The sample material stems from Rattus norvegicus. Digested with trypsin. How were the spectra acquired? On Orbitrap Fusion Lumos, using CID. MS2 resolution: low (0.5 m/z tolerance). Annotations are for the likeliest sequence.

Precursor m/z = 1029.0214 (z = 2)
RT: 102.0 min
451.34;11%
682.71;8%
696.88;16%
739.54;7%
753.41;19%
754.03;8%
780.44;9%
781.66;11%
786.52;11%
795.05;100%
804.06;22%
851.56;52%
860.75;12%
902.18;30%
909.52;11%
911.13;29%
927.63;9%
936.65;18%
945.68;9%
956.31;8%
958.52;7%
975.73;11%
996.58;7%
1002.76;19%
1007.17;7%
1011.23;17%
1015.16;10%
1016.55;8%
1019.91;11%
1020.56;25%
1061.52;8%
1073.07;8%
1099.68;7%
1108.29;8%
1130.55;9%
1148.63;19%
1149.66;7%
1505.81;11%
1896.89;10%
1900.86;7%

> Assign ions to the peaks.
| m/z | ion |
|---|---|
| 451.34 | y4 |
| 696.88 | b9 2+ |
| 753.41 | b10 2+ |
| 795.05 | b11-H2O 2+ |
| 804.06 | b11 2+ |
| 851.56 | b12-H2O 2+ |
| 860.75 | b12 2+ |
| 909.52 | y8 |
| 911.13 | b13 2+ |
| 996.58 | y9 |
| 1019.91 | precursor-H2O 2+ |
| 1061.52 | b6 |
| 1130.55 | b7-H2O |
| 1148.63 | b7 |
| 1149.66 | b7 isotope |
| 1505.81 | b10 |

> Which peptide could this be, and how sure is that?
(tmtpro)-VHYENNSPFLTITSM
Probability correct: 0.99

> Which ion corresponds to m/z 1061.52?
The ion observed at m/z 1061.52 is b6. It represents the first 6 residues (VHYENN), charge 1+.

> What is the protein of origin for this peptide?
Dolichyl-diphosphooligosaccharide--protein glycosyltransferase subunit 1 (Rpn1, P07153), residues 214 to 228.

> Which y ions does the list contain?
y4, y8 and y9.